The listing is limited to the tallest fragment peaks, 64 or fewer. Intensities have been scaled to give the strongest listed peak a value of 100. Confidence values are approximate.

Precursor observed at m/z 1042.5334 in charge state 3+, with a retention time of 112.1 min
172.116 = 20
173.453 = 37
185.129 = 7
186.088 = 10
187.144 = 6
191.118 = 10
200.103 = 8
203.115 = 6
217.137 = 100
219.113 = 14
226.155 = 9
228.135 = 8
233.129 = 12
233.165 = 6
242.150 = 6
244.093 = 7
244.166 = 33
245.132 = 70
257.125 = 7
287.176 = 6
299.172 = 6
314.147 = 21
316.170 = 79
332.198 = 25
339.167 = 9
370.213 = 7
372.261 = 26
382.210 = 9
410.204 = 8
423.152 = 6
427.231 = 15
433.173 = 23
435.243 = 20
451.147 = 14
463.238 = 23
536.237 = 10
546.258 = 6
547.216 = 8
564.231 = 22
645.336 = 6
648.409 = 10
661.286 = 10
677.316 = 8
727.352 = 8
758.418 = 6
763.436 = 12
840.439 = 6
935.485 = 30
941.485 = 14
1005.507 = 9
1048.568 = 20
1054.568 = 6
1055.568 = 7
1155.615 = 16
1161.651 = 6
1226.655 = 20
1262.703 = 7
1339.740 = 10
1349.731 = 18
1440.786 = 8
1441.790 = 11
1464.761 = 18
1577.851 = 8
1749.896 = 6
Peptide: MIAFIGGAQINPYGDLN(+0.98)STIIGDDYIKPK
Match confidence: 0.99
Modified residues: deamidation on N17; Theoretical neutral mass: 3124.5791 Da; Precursor mass error: -0.2 ppm; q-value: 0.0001; Source protein: Glutaconate CoA-transferase subunit B (gctB, D5RC24); Order not fixed by the main ion series: M1-I2, I5-N11, P12-Y13, G14-D15, G22-D23, Y25-I26, P28-K29
Fragment annotation:
internal IA 185.129
internal GGA 186.088
internal AF-CO 191.118
internal AQ 200.103
a2 217.137
internal AF 219.113
y2-H2O 226.155
internal IN 228.135
internal QI 242.150
y2 244.166
b2 245.132
internal GAQ 257.125
internal IGGA 299.172
internal GGAQ 314.147
b3 316.170
internal IAF 332.198
y3 372.261
internal AQIN 427.231
internal PYGD 433.173
a4 435.243
internal GDDY 451.147
b4 463.238
internal PYGDL 546.258
y5 648.409
internal PYGDLN(+0.98) 661.286
y6 763.436
y8 935.485
y18^2+ 1005.507
y9 1048.568
y10 1161.651
y11 1262.703
y12 1349.731
y13 1464.761
y14 1577.851
y16 1749.896

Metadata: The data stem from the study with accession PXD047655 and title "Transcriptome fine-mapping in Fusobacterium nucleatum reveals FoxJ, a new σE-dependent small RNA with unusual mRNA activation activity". Origin (species): Fusobacterium nucleatum subsp. nucleatum ATCC 23726. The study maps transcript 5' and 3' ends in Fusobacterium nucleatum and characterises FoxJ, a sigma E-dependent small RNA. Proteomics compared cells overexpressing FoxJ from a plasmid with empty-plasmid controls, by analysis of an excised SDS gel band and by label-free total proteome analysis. Sample details: strain: ATCC 23726; material: cells; genome: NZ_CP028109.1. Protease used: trypsin. The instrument in this experiment was Orbitrap Fusion; ions were fragmented by HCD.